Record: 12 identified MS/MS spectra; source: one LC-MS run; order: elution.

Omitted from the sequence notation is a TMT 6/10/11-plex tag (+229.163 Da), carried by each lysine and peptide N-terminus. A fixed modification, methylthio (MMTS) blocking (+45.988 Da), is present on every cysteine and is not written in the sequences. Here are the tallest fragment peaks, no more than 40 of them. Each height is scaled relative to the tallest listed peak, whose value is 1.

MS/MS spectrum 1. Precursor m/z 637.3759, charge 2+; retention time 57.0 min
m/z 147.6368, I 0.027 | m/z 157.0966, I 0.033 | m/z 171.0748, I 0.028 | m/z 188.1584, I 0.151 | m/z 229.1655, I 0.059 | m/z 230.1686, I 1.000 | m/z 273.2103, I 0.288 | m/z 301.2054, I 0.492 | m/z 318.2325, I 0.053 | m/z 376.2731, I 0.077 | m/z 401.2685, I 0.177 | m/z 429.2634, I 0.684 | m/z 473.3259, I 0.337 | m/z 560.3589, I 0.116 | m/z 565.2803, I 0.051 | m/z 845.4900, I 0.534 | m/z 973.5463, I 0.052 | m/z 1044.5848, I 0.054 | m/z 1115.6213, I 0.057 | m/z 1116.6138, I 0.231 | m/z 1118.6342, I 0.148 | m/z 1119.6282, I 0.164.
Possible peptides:
1. AQPSTSPK (prob. 0.99)
Precursor error: -5.6 ppm
Interpreted peaks: 230.1686 intact tag | 273.2103 a1 | 301.2054 b1 | 376.2731 y1 | 401.2685 a2 | 429.2634 b2 | 473.3259 y2 | 560.3589 y3 | 845.4900 y6 | 973.5463 y7

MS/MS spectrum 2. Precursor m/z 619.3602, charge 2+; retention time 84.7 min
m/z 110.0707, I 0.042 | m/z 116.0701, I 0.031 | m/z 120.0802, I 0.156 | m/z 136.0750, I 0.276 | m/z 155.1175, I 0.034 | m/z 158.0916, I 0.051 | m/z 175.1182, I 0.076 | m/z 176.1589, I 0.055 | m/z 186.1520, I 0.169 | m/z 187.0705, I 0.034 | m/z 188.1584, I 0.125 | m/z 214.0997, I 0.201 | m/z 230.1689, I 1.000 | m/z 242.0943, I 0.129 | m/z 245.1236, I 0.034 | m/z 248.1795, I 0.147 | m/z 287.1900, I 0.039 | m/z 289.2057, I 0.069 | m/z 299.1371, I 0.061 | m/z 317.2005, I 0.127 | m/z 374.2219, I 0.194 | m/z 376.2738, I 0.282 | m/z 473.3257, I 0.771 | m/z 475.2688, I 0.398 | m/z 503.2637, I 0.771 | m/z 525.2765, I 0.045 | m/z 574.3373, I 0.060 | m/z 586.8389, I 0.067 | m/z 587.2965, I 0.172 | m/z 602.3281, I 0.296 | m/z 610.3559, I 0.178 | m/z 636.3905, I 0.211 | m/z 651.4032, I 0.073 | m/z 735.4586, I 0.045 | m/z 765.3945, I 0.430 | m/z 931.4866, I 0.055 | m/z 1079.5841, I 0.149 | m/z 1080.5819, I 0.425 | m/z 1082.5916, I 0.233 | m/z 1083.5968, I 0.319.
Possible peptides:
1. SGEVYPK (prob. 0.99)
Precursor error: -5.0 ppm
Protein match: Galactose mutarotase (Galm, Q66HG4)
Interpreted peaks: 136.0750 imm. Y | 187.0705 int GE | 230.1689 intact tag | 289.2057 a1 | 317.2005 b1 | 374.2219 b2 | 376.2738 y1 | 473.3257 y2 | 475.2688 a3 | 503.2637 b3 | 574.3373 a4 | 602.3281 b4 | 610.3559 precursor-H2O++ | 636.3905 y3 | 735.4586 y4 | 765.3945 b5

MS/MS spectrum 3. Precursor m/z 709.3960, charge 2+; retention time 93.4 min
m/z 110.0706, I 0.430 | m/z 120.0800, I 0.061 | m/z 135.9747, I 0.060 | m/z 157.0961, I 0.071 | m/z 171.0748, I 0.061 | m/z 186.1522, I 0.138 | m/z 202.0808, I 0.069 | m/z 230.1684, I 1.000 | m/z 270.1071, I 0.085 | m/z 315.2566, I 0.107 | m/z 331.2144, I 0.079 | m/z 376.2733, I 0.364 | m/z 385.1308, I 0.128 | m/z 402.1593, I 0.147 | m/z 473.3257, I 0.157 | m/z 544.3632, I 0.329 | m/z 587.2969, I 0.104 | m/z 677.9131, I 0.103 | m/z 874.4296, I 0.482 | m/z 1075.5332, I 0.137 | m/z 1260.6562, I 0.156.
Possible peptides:
1. LTEEGDAPK (prob. 0.98)
Precursor error: -6.5 ppm
Protein match: A-kinase anchor protein 12 (Akap12, Q5QD51)
Interpreted peaks: 230.1684 intact tag | 315.2566 a1 | 376.2733 y1 | 473.3257 y2 | 544.3632 y3 | 874.4296 b6 | 1075.5332 y8

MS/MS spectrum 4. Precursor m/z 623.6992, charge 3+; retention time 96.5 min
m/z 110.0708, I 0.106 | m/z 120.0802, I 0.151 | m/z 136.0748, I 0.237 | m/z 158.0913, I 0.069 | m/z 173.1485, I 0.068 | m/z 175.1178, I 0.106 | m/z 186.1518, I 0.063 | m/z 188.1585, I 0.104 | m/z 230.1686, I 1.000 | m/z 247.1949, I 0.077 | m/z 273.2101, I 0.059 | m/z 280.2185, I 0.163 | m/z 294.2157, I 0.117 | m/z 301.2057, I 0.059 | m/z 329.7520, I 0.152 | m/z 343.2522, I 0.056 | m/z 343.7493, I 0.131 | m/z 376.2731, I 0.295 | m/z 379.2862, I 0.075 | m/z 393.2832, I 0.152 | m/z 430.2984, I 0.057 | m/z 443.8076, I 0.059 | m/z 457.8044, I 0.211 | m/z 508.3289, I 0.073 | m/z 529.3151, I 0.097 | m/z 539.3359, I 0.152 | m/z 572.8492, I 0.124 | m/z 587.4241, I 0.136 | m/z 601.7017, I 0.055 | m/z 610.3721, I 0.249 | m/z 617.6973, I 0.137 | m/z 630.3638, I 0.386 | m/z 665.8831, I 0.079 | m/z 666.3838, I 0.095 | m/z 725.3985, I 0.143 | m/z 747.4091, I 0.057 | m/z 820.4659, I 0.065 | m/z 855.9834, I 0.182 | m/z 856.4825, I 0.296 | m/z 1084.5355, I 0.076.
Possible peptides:
1. KVVETEDAYK (prob. 0.99)
Precursor error: -5.7 ppm
Interpreted peaks: 136.0748 imm. Y | 230.1686 intact tag | 294.2157 b1++ | 343.7493 b2++ | 376.2731 y1 | 393.2832 b3++ | 457.8044 b4++ | 508.3289 b5++ | 539.3359 y2 | 572.8492 b6++ | 587.4241 b1 | 610.3721 y3 | 617.6973 precursor-H2O+++ | 630.3638 b7++ | 665.8831 b8++ | 666.3838 b8++ isotope | 725.3985 y4 | 747.4091 b9++ | 1084.5355 y7

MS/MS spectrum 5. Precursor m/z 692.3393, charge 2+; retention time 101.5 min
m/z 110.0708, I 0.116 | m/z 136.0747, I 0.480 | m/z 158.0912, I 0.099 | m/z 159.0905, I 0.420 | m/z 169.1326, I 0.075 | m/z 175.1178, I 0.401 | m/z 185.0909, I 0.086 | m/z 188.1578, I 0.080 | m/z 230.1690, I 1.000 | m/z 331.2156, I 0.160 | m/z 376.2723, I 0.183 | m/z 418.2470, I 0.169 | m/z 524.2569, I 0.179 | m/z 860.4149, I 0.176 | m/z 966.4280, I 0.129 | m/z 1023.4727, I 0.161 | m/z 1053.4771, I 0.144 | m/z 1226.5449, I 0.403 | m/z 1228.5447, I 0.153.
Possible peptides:
1. TSPSEEYWR (prob. 0.99)
Precursor error: -2.1 ppm
Interpreted peaks: 136.0747 imm. Y | 158.0912 y1-NH3 | 159.0905 imm. W | 175.1178 y1 | 185.0909 int SP | 230.1690 intact tag | 331.2156 b1 | 418.2470 b2 | 524.2569 y3 | 860.4149 b6 | 966.4280 y7 | 1023.4727 b7

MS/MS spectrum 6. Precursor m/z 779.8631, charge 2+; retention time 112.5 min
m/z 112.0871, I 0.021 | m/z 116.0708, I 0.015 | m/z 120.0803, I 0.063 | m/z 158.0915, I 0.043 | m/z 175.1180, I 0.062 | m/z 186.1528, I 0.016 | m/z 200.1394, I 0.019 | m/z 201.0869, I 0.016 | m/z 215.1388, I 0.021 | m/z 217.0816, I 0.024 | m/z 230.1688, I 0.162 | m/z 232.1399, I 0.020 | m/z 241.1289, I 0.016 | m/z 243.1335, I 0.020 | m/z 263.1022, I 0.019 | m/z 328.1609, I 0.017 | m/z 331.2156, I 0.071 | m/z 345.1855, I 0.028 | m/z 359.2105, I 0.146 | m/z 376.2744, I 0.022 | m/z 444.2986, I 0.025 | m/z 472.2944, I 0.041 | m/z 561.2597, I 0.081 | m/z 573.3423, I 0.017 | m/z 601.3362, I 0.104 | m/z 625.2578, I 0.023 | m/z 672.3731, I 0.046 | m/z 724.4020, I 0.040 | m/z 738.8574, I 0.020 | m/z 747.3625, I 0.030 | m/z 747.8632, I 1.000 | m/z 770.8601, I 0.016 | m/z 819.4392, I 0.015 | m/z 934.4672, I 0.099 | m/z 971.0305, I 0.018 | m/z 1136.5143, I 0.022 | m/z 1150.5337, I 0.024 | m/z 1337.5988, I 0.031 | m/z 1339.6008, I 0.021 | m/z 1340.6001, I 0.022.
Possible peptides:
1. EIEAFDSESM(ox)R (prob. 0.99)
Precursor error: -4.3 ppm
Interpreted peaks: 112.0871 imm. R-NH3 | 120.0803 imm. F | 158.0915 y1-NH3 | 175.1180 y1 | 230.1688 intact tag | 331.2156 a1 | 345.1855 y3-CH4SO | 359.2105 b1 | 444.2986 a2 | 472.2944 b2 | 561.2597 y5-CH4SO | 573.3423 a3 | 601.3362 b3 | 625.2578 y5 | 672.3731 b4 | 747.8632 precursor-CH4SO++ | 770.8601 precursor-H2O++ | 819.4392 b5 | 934.4672 b6 | 1136.5143 y10-CH4SO | 1150.5337 b8

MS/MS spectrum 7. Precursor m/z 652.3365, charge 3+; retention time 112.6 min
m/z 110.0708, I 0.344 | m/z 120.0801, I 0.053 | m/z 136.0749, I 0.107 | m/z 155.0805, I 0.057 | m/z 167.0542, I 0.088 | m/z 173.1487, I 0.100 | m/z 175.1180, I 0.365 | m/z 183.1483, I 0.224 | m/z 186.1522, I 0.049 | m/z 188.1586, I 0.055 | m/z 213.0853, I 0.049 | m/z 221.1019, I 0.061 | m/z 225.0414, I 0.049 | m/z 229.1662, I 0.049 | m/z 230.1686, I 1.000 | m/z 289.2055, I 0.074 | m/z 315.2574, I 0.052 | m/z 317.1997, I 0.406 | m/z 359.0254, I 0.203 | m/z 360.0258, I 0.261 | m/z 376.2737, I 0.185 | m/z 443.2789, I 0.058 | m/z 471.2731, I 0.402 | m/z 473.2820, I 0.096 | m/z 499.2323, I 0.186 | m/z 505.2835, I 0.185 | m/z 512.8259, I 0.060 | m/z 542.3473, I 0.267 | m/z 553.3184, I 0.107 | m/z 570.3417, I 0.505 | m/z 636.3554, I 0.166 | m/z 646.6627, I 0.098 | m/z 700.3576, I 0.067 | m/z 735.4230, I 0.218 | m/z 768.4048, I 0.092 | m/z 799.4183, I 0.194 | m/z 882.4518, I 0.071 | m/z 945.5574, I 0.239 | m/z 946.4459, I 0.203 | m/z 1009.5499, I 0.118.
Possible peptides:
1. SPGVM(ox)DNPLVM(ox)HQLR (prob. 0.99)
Precursor error: -4.6 ppm
Interpreted peaks: 110.0708 imm. H | 155.0805 int PG | 175.1180 y1 | 230.1686 intact tag | 289.2055 a1 | 317.1997 b1 | 443.2789 a3 | 471.2731 b3 | 473.2820 y8-CH4SO++ | 505.2835 y8++ | 542.3473 a4 | 553.3184 y4 | 570.3417 b4 | 636.3554 y5-CH4SO | 646.6627 precursor-NH3+++ | 700.3576 y5 | 735.4230 y6-CH4SO | 768.4048 b6-CH4SO | 799.4183 y6 | 882.4518 b7-CH4SO | 945.5574 y8-CH4SO | 946.4459 b7 | 1009.5499 y8

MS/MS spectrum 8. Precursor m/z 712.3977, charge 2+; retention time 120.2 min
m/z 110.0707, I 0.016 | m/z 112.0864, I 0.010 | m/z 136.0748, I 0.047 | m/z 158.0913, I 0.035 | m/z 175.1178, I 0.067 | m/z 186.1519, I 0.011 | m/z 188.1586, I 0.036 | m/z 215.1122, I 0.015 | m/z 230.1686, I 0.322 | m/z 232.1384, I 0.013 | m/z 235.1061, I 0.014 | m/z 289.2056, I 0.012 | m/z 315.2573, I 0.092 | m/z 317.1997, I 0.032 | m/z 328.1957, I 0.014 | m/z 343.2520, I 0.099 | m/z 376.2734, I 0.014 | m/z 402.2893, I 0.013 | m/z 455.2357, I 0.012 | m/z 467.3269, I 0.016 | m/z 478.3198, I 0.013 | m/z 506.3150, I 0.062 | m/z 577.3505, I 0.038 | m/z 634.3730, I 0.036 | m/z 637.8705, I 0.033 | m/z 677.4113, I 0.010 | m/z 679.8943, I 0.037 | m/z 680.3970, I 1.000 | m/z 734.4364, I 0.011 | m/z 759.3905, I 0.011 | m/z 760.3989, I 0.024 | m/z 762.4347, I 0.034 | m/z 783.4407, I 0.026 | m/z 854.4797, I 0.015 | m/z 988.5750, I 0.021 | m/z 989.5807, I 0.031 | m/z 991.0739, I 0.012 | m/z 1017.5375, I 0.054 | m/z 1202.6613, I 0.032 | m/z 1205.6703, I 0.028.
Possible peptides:
1. IYAGQM(ox)AVLGR (prob. 0.99)
Precursor error: -3.3 ppm
Interpreted peaks: 112.0864 imm. R-NH3 | 136.0748 imm. Y | 158.0913 y1-NH3 | 175.1178 y1 | 215.1122 y2-NH3 | 230.1686 intact tag | 232.1384 y2 | 315.2573 a1 | 328.1957 y3-NH3 | 343.2520 b1 | 478.3198 a2 | 506.3150 b2 | 577.3505 b3 | 634.3730 b4 | 680.3970 precursor-CH4SO++ | 734.4364 a5 | 762.4347 b5 | 783.4407 y8-CH4SO | 854.4797 y9-CH4SO | 1017.5375 y10-CH4SO

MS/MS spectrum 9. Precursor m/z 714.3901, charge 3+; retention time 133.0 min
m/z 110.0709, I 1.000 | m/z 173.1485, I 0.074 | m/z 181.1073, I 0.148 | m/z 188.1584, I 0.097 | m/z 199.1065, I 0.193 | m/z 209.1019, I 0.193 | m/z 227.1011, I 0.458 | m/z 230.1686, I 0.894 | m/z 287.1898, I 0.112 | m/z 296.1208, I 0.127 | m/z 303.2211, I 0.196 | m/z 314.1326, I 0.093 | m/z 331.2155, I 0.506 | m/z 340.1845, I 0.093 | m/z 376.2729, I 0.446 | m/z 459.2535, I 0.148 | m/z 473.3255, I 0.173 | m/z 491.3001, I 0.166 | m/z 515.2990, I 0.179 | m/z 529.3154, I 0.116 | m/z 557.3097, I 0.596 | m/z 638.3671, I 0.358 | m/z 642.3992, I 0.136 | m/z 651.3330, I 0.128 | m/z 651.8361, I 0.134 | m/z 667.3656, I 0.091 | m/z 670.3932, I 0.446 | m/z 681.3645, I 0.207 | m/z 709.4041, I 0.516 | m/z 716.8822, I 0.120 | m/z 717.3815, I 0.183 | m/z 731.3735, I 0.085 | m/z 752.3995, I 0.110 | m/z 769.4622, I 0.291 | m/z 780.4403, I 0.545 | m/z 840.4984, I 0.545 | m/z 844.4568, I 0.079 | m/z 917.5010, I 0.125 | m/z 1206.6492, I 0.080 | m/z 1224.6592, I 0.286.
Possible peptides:
1. TPEIVAPESAHAAFDK (prob. 0.99)
Precursor error: -4.0 ppm
Interpreted peaks: 110.0709 imm. H | 181.1073 int AH-CO | 199.1065 int PE-CO | 209.1019 int AH | 227.1011 int PE | 230.1686 intact tag | 296.1208 int PES-H2O | 303.2211 a1 | 314.1326 int PES | 331.2155 b1 | 340.1845 int PEI | 376.2729 y1 | 459.2535 y6++ | 491.3001 y2 | 529.3154 a3 | 557.3097 b3 | 638.3671 y3 | 642.3992 a4 | 651.3330 y10++ | 651.8361 y10++ isotope | 670.3932 b4 | 681.3645 b11++ | 709.4041 y4 | 716.8822 b12++ | 717.3815 b12++ isotope | 752.3995 b13++ | 769.4622 b5 | 780.4403 y5 | 840.4984 b6 | 917.5010 y6 | 1206.6492 b10-H2O | 1224.6592 b10

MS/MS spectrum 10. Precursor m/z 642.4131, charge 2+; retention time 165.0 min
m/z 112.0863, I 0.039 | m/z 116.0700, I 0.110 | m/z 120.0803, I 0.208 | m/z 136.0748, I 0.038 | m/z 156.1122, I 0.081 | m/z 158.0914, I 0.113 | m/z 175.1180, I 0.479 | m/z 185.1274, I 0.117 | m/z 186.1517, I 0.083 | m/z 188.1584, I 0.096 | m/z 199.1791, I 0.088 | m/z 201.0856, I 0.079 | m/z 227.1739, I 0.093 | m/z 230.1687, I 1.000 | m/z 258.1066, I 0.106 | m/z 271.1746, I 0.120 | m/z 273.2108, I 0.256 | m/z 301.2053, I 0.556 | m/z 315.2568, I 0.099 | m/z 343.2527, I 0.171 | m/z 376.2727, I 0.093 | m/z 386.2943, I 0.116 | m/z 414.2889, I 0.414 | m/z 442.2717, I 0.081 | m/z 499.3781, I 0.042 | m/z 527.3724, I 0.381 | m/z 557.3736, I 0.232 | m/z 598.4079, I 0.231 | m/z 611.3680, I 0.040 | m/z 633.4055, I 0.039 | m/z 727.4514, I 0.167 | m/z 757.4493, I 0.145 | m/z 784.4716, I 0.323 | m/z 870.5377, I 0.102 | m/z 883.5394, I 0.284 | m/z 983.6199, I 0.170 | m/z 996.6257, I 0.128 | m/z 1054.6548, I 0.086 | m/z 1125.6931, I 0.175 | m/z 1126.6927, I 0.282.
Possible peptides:
1. ALLAEGVILR (prob. 0.99)
Precursor error: -4.6 ppm
Protein match: Small ribosomal subunit protein mS23 (Mrps23, D3ZIN7)
Interpreted peaks: 112.0863 imm. R-NH3 | 158.0914 y1-NH3 | 175.1180 y1 | 185.1274 int LA | 199.1791 int LL-CO | 201.0856 int AE | 227.1739 int LL | 230.1687 intact tag | 258.1066 int AEG | 271.1746 y2-NH3 | 273.2108 a1 | 301.2053 b1 | 386.2943 a2 | 414.2889 b2 | 499.3781 a3 | 527.3724 b3 | 557.3736 y5 | 598.4079 b4 | 633.4055 precursor-H2O++ | 727.4514 b5 | 757.4493 y7 | 784.4716 b6 | 870.5377 y8 | 883.5394 b7 | 983.6199 y9 | 996.6257 b8

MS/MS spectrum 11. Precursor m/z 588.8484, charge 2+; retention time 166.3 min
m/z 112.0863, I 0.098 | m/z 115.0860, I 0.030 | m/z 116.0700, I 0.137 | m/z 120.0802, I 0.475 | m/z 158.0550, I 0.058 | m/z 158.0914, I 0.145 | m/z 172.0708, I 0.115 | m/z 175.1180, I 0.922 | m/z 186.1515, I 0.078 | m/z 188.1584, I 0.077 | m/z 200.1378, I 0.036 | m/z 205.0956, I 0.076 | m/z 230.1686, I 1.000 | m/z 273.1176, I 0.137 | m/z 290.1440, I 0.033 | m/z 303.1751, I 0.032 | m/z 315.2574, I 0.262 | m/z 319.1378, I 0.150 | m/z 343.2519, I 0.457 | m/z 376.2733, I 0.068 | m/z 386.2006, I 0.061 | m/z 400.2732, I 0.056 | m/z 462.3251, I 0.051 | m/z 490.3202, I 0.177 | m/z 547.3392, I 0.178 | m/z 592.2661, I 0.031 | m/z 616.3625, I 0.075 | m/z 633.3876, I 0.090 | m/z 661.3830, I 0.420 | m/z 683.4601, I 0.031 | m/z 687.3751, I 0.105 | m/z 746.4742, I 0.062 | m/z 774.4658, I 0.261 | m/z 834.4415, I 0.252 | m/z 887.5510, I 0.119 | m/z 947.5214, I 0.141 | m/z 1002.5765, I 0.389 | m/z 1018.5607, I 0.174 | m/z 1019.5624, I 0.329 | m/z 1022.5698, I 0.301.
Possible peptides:
1. LFGNILDR (prob. 0.99)
Precursor error: -3.7 ppm
Protein match: DNA (cytosine-5)-methyltransferase 1 (Dnmt1, Q9Z330)
Interpreted peaks: 112.0863 imm. R-NH3 | 120.0802 imm. F | 158.0914 y1-NH3 | 172.0708 int GN | 175.1180 y1 | 205.0956 int FG | 230.1686 intact tag | 273.1176 y2-NH3 | 290.1440 y2 | 315.2574 a1 | 319.1378 int FGN | 343.2519 b1 | 386.2006 y3-NH3 | 462.3251 a2 | 490.3202 b2 | 547.3392 b3 | 633.3876 a4 | 661.3830 b4 | 687.3751 y6 | 746.4742 a5 | 774.4658 b5 | 834.4415 y7 | 887.5510 b6 | 1002.5765 b7

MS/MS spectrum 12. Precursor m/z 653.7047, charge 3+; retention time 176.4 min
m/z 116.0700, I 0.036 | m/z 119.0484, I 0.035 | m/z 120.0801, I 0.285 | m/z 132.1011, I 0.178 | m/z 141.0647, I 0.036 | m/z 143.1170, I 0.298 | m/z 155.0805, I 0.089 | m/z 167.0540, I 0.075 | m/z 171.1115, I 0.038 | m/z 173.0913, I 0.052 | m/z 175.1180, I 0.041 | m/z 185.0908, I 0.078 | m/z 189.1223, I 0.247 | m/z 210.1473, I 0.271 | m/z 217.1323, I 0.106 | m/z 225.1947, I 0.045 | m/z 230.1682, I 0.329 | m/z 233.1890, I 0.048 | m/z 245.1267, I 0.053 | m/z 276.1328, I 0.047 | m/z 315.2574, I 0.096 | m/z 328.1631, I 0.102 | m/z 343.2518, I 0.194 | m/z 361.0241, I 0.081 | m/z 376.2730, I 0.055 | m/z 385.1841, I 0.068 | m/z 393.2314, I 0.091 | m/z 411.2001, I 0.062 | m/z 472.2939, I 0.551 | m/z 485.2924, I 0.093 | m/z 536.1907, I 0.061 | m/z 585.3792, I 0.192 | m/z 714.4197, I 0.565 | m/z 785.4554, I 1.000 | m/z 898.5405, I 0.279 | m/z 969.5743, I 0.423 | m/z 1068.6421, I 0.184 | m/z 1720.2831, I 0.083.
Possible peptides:
1. IEIEAIAVQGPFTTAGL (prob. 0.99)
Precursor error: -0.2 ppm
Protein match: 2-iminobutanoate/2-iminopropanoate deaminase (Rida, P52759)
Interpreted peaks: 120.0801 imm. F | 132.1011 y1 | 155.0805 int GP | 171.1115 y2-H2O | 173.0913 int TA | 189.1223 y2 | 217.1323 int PF-CO | 230.1682 intact tag | 245.1267 int PF | 315.2574 a1 | 343.2518 b1 | 472.2939 b2 | 585.3792 b3 | 714.4197 b4 | 785.4554 b5 | 898.5405 b6 | 969.5743 b7 | 1068.6421 b8

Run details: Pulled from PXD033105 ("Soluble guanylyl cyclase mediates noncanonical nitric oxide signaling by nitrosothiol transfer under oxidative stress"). Species in the dataset: Mus musculus and Rattus norvegicus. Enzymatic digestion was performed using trypsin. Instrument used: Q Exactive HF.